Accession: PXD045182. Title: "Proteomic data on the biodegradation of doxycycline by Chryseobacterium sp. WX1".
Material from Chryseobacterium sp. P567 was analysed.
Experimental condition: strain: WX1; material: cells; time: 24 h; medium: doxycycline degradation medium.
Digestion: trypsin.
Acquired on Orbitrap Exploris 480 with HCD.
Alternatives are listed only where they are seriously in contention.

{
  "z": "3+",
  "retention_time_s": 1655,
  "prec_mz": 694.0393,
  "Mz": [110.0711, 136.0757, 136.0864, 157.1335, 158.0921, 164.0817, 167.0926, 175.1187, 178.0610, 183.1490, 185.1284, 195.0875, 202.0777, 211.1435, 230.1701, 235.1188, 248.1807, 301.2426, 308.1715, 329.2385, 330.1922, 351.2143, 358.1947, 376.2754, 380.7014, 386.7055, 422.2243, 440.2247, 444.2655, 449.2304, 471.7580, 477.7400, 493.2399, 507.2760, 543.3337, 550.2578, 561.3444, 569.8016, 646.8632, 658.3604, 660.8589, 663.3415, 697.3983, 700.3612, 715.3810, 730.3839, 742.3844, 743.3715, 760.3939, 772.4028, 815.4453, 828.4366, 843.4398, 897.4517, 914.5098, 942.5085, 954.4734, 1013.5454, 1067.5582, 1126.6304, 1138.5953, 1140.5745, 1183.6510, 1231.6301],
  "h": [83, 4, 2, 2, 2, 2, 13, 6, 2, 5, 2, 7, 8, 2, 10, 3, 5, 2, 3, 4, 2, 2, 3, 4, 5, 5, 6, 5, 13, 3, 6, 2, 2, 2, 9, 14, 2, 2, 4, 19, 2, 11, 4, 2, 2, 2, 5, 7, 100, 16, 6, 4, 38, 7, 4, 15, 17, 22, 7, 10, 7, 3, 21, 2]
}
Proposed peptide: [TMT6plex]-VN[Deamidated]VN[Deamidated]GGAVALGHPLGSSGSR - 0.50 or [TMT6plex]-VN[Deamidated]VN[Deamidated]GGAVAIGHPLGSSGSR - 0.50
The I/L forms fit the peaks equally well.
Observed mass: 2079.096 Da
Fragment annotation, assuming the first: 110.0711 immonium H, 157.1335 int AL-CO, 158.0921 y1-NH3, 167.0926 int GH-CO, 175.1187 y1, 183.1490 int PL-CO, 185.1284 int AL, 195.0875 int GH, 211.1435 int PL, 230.1701 cleaved tag, 235.1188 int HP, 301.2426 a1, 308.1715 int LGH, 329.2385 b1, 380.7014 y8++, 440.2247 y9-H2O++, 444.2655 b2, 449.2304 y9++, 477.7400 y10++, 493.2399 y5, 543.3337 b3, 550.2578 y6, 569.8016 y12++, 658.3604 b4, 660.8589 b12++, 663.3415 y7, 715.3810 b5, 742.3844 y8-H2O, 743.3715 y8-NH3, 760.3939 y8, 772.4028 b6, 815.4453 a7, 843.4398 b7, 897.4517 y9, 914.5098 a8, 942.5085 b8, 954.4734 y10, 1013.5454 b9, 1067.5582 y11, 1126.6304 b10, 1138.5953 y12, 1183.6510 b11